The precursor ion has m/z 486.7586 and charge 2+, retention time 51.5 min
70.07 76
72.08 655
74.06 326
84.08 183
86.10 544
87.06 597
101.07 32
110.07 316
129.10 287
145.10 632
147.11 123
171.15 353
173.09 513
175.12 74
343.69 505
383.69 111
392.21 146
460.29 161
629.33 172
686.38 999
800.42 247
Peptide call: TANPEATLR (0.99)
Formula: C40H69N13O15; Precursor error: -1.0 ppm; Bond coverage: 4 of 8; Protein: Shikimate kinase (aroK, Q88CV1); Residues: 122-130; Species: Pseudomonas putida; Observed mass: 971.503 Da; Order taken from the database: T1-A2, P4-E5, A6-L8
Identified fragments:
70.07 76 immonium P
72.08 655 n/a
74.06 326 a1
84.08 183 n/a
86.10 544 immonium L/I
87.06 597 immonium N
101.07 32 n/a
110.07 316 n/a
129.10 287 n/a
145.10 632 a2
147.11 123 n/a
171.15 353 n/a
173.09 513 b2
175.12 74 y1
343.69 505 y6^2+
383.69 111 n/a
392.21 146 n/a
460.29 161 y4
629.33 172 n/a
686.38 999 y6
800.42 247 y7

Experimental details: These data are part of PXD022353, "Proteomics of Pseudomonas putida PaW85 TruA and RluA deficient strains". Sample from Pseudomonas putida KT2440. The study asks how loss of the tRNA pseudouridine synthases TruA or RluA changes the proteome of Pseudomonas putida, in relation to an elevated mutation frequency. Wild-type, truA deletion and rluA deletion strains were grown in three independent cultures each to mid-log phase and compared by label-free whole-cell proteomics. Proteolytic enzyme: trypsin. Tandem mass spectra were obtained on LTQ Orbitrap XL.